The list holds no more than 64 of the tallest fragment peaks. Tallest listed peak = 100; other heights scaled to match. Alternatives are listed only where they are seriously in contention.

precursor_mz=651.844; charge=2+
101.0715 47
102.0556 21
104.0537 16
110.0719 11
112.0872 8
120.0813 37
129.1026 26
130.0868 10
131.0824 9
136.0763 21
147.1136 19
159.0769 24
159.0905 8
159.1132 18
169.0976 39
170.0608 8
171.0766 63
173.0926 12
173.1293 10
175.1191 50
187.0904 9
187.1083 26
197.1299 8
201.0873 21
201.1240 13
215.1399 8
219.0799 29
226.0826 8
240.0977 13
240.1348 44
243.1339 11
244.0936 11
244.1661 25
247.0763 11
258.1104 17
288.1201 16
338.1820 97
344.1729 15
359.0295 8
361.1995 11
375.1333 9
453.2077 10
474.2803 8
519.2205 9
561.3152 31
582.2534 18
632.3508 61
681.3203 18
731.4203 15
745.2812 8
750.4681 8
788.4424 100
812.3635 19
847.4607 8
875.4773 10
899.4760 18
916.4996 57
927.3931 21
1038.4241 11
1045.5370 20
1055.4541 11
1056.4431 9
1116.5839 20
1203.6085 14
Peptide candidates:
* VSAEQGVASLWR (almost certain, 99%)
Modifications: none | Elemental formula: C57H91N17O18 | Calculated mass: 1301.6728 Da | Matched intensity: 56% | Cleavages seen: 11 of 11 | Species: Toxoplasma gondii | Precursor neutral mass: 1301.673 Da | Residues whose order the peaks leave open: none
Peaks accounted for:
101.0715 47 imm(Q)
102.0556 21 imm(E)
104.0537 16 ?
110.0719 11 ?
112.0872 8 imm(R-NH3)
120.0813 37 ?
129.1026 26 ?
130.0868 10 ?
131.0824 9 int. SA-CO
136.0763 21 ?
147.1136 19 ?
159.0769 24 int. SA
159.0905 8 imm(W)
159.1132 18 a(2)
169.0976 39 b(2)-H2O
170.0608 8 ?
171.0766 63 ?
173.0926 12 int. AE-CO
173.1293 10 int. SL-CO
175.1191 50 y(1)
187.0904 9 ?
187.1083 26 b(2)
197.1299 8 ?
201.0873 21 int. AE
201.1240 13 int. SL
215.1399 8 ?
219.0799 29 ?
226.0826 8 ?
240.0977 13 int. EQ-H2O
240.1348 44 b(3)-H2O
243.1339 11 ?
244.0936 11 ?
244.1661 25 ?
247.0763 11 ?
258.1104 17 int. EQ
288.1201 16 int. SAE
338.1820 97 ?
344.1729 15 y(2)-NH3
359.0295 8 ?
361.1995 11 y(2)
375.1333 9 ?
453.2077 10 ?
474.2803 8 y(3)
519.2205 9 ?
561.3152 31 y(4)
582.2534 18 ?
632.3508 61 y(5)
681.3203 18 ?
731.4203 15 y(6)
745.2812 8 ?
750.4681 8 ?
788.4424 100 y(7)
812.3635 19 ?
847.4607 8 ?
875.4773 10 ?
899.4760 18 y(8)-NH3
916.4996 57 y(8)
927.3931 21 ?
1038.4241 11 ?
1045.5370 20 y(9)
1055.4541 11 ?
1056.4431 9 ?
1116.5839 20 y(10)
1203.6085 14 y(11)

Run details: Taxon: Toxoplasma gondii RH. The sample: strain: RH TIR1; material: tachyzoites grown in human foreskin fibroblasts; genotype: VMP1 auxin-inducible degron, HA-tagged; treatment: no auxin (IAA); time: 48 h post-infection; extract: anti-HA immunoprecipitate. The proteins underwent trypsin digestion. The instrument in this experiment was Q Exactive HF; ions were fragmented by HCD.